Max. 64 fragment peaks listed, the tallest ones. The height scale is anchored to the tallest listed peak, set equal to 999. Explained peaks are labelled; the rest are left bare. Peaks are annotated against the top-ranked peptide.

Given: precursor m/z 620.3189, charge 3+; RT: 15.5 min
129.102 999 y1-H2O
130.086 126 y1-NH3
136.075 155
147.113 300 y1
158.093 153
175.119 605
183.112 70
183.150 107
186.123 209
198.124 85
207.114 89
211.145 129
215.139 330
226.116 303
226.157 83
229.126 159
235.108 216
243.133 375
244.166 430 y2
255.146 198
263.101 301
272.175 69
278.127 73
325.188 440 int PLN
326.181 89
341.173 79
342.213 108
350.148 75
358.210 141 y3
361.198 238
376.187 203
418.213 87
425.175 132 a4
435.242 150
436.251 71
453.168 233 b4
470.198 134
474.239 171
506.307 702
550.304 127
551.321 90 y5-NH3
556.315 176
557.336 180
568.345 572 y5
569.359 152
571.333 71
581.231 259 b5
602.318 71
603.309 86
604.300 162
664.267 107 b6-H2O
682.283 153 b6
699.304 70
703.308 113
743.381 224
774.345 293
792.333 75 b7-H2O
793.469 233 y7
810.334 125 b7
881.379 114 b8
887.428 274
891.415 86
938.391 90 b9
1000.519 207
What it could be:
  [Acetyl]-ASDHQTQAGKPQPLNPK | 99%
Mods: acetylation on the N-terminus | Elemental formula: C79H127N25O27 | Mass error: +0.8 ppm | Bonds covered: 11 of 16 | Source protein: Beta-crystallin B2 (Crybb2, P62696) | Residues: 2-18 | Taxon: Mus musculus | Neutral mass: 1857.935 Da | Order not shown by the fragments: A1-H4, P11-Q12, P13-L14

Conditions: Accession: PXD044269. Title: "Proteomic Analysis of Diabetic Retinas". Source organism: Mus musculus. Experimental condition: strain: C57BL/6J; material: retina; extract: global proteome (no glycan enrichment). The digestion used trypsin. Measured on LTQ Orbitrap Velos (HCD).